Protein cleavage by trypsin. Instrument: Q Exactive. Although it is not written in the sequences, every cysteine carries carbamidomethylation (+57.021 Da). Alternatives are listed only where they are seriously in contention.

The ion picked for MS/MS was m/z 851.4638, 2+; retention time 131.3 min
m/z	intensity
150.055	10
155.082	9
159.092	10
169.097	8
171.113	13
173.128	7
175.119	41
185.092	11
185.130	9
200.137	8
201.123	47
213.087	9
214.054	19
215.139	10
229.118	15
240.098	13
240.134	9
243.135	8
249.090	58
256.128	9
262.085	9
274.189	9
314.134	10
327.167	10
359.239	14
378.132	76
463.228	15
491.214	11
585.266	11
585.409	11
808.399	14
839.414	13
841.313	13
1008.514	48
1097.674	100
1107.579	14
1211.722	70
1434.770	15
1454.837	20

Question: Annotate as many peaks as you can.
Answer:
- 175.119: y1
- 359.239: y3
- 585.409: y5
- 1097.674: y10
- 1211.722: y11
- 249.090: b2
- 378.132: b3
- 491.214: b4
- 185.092: b2-CH4SO
- 314.134: b3-CH4SO
- 173.128: internal-SI-CO
- 185.130: internal-IA
- 201.123: internal-SI
- 215.139: internal-EI-CO
- 243.135: internal-EI

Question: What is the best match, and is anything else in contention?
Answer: TM[Oxidation]EINPTNSIIIALR
ID confidence: 0.99

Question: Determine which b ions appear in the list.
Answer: b2, b3 and b4.

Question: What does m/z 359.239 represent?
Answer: The peak at m/z 359.239 comes from y3, that is, the last 3 residues (ALR), charge 1+.

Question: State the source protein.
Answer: HSP90 family member (HSP90_1, B8C637, Thalassiosira pseudonana), residues 609 to 623.

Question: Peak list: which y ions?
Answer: y1, y3, y5, y10 and y11.